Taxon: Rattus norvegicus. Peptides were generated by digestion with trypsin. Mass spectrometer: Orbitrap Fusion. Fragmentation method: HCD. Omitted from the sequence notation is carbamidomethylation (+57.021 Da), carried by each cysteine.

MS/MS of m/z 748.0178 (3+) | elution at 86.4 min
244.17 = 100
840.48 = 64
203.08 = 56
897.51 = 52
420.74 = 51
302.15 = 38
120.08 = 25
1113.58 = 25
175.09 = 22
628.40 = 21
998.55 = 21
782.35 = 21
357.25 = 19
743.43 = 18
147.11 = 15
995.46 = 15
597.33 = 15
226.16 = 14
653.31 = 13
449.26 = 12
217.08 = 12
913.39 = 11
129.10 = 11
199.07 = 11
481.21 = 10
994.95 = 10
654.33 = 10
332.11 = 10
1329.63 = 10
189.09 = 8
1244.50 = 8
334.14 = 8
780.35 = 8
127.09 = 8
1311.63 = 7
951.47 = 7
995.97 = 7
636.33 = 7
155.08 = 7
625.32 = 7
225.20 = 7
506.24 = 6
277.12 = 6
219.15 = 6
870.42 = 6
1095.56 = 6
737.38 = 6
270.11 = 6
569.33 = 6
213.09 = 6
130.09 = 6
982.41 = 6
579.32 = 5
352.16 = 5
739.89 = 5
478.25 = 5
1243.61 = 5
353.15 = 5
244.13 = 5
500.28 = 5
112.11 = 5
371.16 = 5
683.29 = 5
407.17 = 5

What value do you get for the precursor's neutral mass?
Take the m/z, subtract 1.00728, multiply what remains by 3, and you get 2241.032 Da.

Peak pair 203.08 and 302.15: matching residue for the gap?
The interval measures 99.07 and matches valine (V), residue mass 99.07.

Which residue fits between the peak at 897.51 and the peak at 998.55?
They sit 101.04 apart, and that matches threonine (T) (residue mass 101.05).

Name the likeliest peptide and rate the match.
MAVFGFEMSEDTGPDGTLLPK
Confidence in the match: secure

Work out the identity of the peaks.
147.11 (y(1)), 244.17 (y(2)), 357.25 (y(3)), 628.40 (y(6)), 743.43 (y(7)), 840.48 (y(8)), 420.74 (y(8)++), 897.51 (y(9)), 449.26 (y(9)++), 998.55 (y(10)), 1113.58 (y(11)), 203.08 (b(2)), 302.15 (b(3)), 506.24 (b(5)), 653.31 (b(6)), 782.35 (b(7)), 913.39 (b(8)), 1244.50 (b(11)), 129.10 (y(1)-H2O), 130.09 (y(1)-NH3), 226.16 (y(2)-H2O), 1095.56 (y(11)-H2O), 1311.63 (y(13)-H2O), 982.41 (b(9)-H2O), 175.09 (a(2)), 478.25 (a(5)), 625.32 (a(6)), 127.09 (int GP-CO), 155.08 (int GP), 189.09 (int SE-CO), 199.07 (int SE-H2O), 213.09 (int PD), 217.08 (int SE), 270.11 (int GPD), 277.12 (int FE), 332.11 (int SED), 334.14 (int GFE), 352.16 (int FGF), 371.16 (int DTGP), 481.21 (int FGFE), 597.33 (int PDGTLL), 120.08 (imm F)

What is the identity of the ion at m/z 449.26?
At m/z 449.26: y(9)++, corresponding to the last 9 residues (GPDGTLLPK), charge 2+.